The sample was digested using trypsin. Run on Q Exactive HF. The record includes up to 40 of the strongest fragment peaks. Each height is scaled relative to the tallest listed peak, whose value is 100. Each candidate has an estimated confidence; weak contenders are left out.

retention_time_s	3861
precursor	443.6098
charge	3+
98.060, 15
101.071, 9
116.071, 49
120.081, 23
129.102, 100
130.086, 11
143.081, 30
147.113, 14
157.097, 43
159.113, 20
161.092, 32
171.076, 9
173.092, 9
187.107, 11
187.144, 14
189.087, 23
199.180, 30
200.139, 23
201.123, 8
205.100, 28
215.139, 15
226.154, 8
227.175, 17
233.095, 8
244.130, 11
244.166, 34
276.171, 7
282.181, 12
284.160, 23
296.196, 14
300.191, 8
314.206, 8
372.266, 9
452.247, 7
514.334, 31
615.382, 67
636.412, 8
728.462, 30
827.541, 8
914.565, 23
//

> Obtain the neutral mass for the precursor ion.
That works out to 1327.808 Da: (m/z − 1.00728) × 3.

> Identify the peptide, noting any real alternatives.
{"STLLSVITAAKPK": "99%"}

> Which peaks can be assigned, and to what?
ion	m/z
y1-H2O	129.102
y6	615.382
y2	244.166
a2	161.092
y5	514.334
y7	728.462
b2	189.087
b3-H2O	284.160
y9	914.565
int LLS-H2O	296.196
y1	147.113
int LSV-H2O	282.181
y1-NH3	130.086
int TAA	244.130
b2-H2O	171.076
int LSV	300.191
int LLS	314.206
y2-H2O	226.154
y8	827.541

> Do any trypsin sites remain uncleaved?
None.